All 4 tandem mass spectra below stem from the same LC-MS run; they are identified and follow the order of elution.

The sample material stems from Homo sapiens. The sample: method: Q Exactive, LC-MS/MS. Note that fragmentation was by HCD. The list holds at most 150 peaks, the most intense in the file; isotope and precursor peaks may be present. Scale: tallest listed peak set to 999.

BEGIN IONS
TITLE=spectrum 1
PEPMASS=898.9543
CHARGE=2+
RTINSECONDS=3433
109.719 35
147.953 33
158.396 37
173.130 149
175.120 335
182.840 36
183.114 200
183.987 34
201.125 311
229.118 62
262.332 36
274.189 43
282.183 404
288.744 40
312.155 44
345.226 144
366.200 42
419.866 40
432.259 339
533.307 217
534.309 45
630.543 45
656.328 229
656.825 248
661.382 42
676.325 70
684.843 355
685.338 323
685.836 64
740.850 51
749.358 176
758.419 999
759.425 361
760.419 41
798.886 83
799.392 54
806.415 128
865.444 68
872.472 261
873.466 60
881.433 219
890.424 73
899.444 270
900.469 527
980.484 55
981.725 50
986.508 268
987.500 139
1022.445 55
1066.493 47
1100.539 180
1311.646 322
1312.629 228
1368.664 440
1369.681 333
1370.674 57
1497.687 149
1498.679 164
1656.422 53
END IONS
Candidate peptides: {"VTVEGPNNNNPQTSAVR": "99%"}
Formula: C73H121N25O28
Calculated monoisotopic mass: 1795.8813 Da
Protein's organism: Homo sapiens
Interpreted peaks:
mz,ion
175.120,y1
274.189,y2
345.226,y3
432.259,y4
533.307,y5
758.419,y7
872.472,y8
986.508,y9
1100.539,y10
1311.646,y12
656.328,y12^2
1368.664,y13
684.843,y13^2
749.358,y14^2
798.886,y15^2
201.125,b2
676.325,y13-NH3^2
740.850,y14-NH3^2
183.114,b2-H2O
282.183,b3-H2O
173.130,a2
229.118,internal-VE
534.309,y5 iso1
656.825,y12^2 iso1
759.425,y7 iso1
799.392,y15^2 iso1

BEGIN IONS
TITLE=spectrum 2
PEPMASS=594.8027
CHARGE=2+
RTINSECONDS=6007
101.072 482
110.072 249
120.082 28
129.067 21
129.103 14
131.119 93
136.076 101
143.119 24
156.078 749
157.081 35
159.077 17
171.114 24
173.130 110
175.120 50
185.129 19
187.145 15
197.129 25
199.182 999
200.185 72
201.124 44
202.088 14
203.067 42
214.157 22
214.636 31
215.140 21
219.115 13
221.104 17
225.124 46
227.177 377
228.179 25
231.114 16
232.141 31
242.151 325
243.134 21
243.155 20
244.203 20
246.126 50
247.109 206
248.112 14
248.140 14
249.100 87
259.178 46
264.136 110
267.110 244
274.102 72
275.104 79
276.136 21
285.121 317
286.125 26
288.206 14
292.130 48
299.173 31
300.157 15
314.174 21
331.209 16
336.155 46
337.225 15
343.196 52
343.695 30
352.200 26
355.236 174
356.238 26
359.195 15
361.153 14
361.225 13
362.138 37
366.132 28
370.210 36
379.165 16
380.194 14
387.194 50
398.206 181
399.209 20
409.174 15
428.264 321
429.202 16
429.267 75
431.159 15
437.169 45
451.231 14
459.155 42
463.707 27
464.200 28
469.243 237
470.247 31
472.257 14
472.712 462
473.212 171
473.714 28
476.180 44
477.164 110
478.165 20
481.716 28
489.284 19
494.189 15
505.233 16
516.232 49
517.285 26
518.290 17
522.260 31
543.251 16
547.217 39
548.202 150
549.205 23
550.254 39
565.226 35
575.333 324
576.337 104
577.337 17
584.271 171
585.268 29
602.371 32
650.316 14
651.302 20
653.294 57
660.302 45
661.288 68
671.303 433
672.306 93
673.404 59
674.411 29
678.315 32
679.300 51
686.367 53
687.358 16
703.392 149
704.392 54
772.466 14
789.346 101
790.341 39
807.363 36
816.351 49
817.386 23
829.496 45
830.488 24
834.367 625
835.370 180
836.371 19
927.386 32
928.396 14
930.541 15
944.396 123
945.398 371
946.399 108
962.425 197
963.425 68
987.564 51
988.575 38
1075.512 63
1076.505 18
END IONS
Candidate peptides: {"LLQYSDALEH": "99%"}
Formula: C53H81N13O18
Calculated monoisotopic mass: 1187.5823 Da
Protein's organism: Homo sapiens
Interpreted peaks:
mz,ion
156.078,y1
285.121,y2
398.206,y3
469.243,y4
584.271,y5
671.303,y6
336.155,y6^2
834.367,y7
962.425,y8
481.716,y8^2
1075.512,y9
227.177,b2
355.236,b3
267.110,y2-H2O
380.194,y3-H2O
451.231,y4-H2O
653.294,y6-H2O
816.351,y7-H2O
945.398,y8-NH3
472.712,y8-H2O^2
337.225,b3-H2O
199.182,a2
185.129,internal-AL
203.067,internal-SD
214.157,internal-LQ-CO
215.140,internal-LE-CO
225.124,internal-LE-H2O
242.151,internal-LQ
243.134,internal-LE
264.136,internal-QY-CO
292.130,internal-QY
300.157,internal-DAL
314.174,internal-ALE
361.153,internal-QYS-H2O
366.132,internal-YSD
379.165,internal-QYS
429.202,internal-DALE
437.169,internal-YSDA
494.189,internal-QYSD
101.072,immonium Q
110.072,immonium H
136.076,immonium Y
157.081,y1 iso1
200.185,a2 iso1
228.179,b2 iso1
243.155,internal-LQ iso1
286.125,y2 iso1
356.238,b3 iso1
399.209,y3 iso1
470.247,y4 iso1
473.212,y8-H2O^2 iso1
473.714,y8-H2O^2 iso2
672.306,y6 iso1
835.370,y7 iso1
836.371,y7 iso2
946.399,y8-NH3 iso1
963.425,y8 iso1

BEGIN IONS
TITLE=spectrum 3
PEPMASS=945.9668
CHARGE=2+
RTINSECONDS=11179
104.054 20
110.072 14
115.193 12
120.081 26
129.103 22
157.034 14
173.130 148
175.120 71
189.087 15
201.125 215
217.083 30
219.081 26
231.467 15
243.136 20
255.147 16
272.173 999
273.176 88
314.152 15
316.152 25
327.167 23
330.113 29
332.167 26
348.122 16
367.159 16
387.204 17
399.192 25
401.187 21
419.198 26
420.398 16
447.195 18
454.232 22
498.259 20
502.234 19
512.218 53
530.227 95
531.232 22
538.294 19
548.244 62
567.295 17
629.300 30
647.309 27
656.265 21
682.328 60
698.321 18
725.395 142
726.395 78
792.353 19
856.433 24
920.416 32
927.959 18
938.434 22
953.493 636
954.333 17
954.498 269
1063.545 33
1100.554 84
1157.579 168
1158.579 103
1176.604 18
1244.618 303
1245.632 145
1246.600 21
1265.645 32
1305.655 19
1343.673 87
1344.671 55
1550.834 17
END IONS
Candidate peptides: {"TVMSEVSGFPMPQLDPR": "99%"}
Formula: C82H131N21O26S2
Calculated monoisotopic mass: 1889.9016 Da
Protein's organism: Homo sapiens
Interpreted peaks:
mz,ion
175.120,y1
272.173,y2
387.204,y3
725.395,y6
856.433,y7
953.493,y8
1100.554,y9
1157.579,y10
1244.618,y11
1343.673,y12
201.125,b2
332.167,b3
419.198,b4
548.244,b5
647.309,b6
938.434,b9
255.147,y2-NH3
314.152,b3-H2O
401.187,b4-H2O
530.227,b5-H2O
629.300,b6-H2O
920.416,b9-H2O
173.130,a2
189.087,internal-SE-CO
217.083,internal-SE
219.081,internal-MS
316.152,internal-SEV
330.113,internal-MSE-H2O
348.122,internal-MSE
447.195,internal-VMSE
454.232,internal-PQLD
567.295,internal-PMPQL
682.328,internal-PMPQLD
104.054,immonium M
120.081,immonium F
273.176,y2 iso1
531.232,b5-H2O iso1
726.395,y6 iso1
954.498,y8 iso1
1158.579,y10 iso1
1344.671,y12 iso1

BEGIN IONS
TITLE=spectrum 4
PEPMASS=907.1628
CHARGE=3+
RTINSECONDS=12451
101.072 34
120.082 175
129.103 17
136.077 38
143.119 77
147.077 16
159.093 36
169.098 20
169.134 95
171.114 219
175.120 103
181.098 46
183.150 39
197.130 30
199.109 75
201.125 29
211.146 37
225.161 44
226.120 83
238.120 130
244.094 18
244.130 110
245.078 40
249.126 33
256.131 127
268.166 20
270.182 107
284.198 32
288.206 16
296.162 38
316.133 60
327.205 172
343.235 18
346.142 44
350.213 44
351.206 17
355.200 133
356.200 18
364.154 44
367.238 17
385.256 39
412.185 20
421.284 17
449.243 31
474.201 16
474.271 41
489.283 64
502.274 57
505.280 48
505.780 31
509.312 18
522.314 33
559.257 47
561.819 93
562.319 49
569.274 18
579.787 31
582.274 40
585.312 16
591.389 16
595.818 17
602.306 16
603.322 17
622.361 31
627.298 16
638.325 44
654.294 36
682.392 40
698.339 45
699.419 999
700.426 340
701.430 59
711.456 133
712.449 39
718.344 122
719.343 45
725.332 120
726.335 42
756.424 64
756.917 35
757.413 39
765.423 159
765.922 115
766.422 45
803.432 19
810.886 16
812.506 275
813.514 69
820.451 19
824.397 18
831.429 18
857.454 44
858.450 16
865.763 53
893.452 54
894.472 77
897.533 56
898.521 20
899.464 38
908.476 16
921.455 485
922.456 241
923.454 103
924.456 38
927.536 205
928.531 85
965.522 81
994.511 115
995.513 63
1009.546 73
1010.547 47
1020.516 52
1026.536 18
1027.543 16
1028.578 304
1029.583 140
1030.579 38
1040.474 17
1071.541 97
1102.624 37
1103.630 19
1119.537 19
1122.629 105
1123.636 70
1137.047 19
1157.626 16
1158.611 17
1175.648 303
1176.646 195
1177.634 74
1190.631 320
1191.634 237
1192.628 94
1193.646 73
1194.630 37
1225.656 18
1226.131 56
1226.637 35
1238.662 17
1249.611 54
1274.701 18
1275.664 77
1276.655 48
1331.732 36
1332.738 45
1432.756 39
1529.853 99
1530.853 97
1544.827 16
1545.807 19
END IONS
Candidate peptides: {"AVVPPTGPGM[Oxidation]APVPTGVFTDIPISNIR": "99%"}
Formula: C123H199N31O36S
Calculated monoisotopic mass: 2718.4415 Da
Protein's organism: Homo sapiens
Interpreted peaks:
mz,ion
175.120,y1
288.206,y2
489.283,y4
699.419,y6
350.213,y6^2
812.506,y7
927.536,y8
1028.578,y9
1175.648,y10
1274.701,y11
1331.732,y12
1529.853,y14
765.423,y14^2
1225.656,y24^2
171.114,b2
270.182,b3
367.238,b4
622.361,b7
994.511,b11
1190.631,b13
1544.827,b17
682.392,y6-NH3
1157.626,y10-H2O
1158.611,y10-NH3
756.424,y14-H2O^2
756.917,y14-NH3^2
1193.646,y24-CH4SO^2
143.119,a2
169.098,internal-AP
169.134,internal-VP-CO
181.098,internal-PT-H2O
183.150,internal-IP-CO
197.130,internal-VP
199.109,internal-PT
201.125,internal-IS
211.146,internal-IP
238.120,internal-PTG-H2O
249.126,internal-FT
256.131,internal-PTG
268.166,internal-APV
296.162,internal-PPT
316.133,internal-M[Oxidation]AP
346.142,internal-FTD-H2O
355.200,internal-VPTG
364.154,internal-FTD
569.274,internal-PGM[Oxidation]APV
120.082,immonium F
356.200,internal-VPTG iso1
700.426,y6 iso1
701.430,y6 iso2
757.413,y14-NH3^2 iso1
765.922,y14^2 iso1
766.422,y14^2 iso2
813.514,y7 iso1
995.513,b11 iso1
1029.583,y9 iso1
1030.579,y9 iso2
1176.646,y10 iso1
1191.634,b13 iso1
1192.628,b13 iso2
1332.738,y12 iso1
1530.853,y14 iso1